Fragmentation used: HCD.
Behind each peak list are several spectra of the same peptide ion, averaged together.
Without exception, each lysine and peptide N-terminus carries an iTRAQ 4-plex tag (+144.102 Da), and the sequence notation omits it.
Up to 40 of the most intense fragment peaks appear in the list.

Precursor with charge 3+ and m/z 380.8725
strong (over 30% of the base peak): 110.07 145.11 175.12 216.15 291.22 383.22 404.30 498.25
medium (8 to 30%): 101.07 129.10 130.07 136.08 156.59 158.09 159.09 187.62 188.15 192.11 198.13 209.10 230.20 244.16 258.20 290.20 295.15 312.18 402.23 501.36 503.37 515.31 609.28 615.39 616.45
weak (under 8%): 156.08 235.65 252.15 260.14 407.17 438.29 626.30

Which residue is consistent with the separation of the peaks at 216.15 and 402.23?
A gap of 186.08 fits tryptophan (W), residue mass 186.08.

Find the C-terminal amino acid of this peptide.
R (arginine).

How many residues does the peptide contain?
Residue count: 8.

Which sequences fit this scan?
AWLQDAHR (secure, 99%)

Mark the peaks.
101.07 is imm. Q, 110.07 is imm. H, 145.11 is cleaved tag, 156.59 is y2^2, 158.09 is y1-17, 159.09 is imm. W, 175.12 is y1, 188.15 is a1, 192.11 is y3^2, 209.10 is int. AH, 216.15 is b1, 295.15 is y2-17, 312.18 is y2, 383.22 is y3, 402.23 is b2, 498.25 is y4, 515.31 is b3, 609.28 is y5-17, 626.30 is y5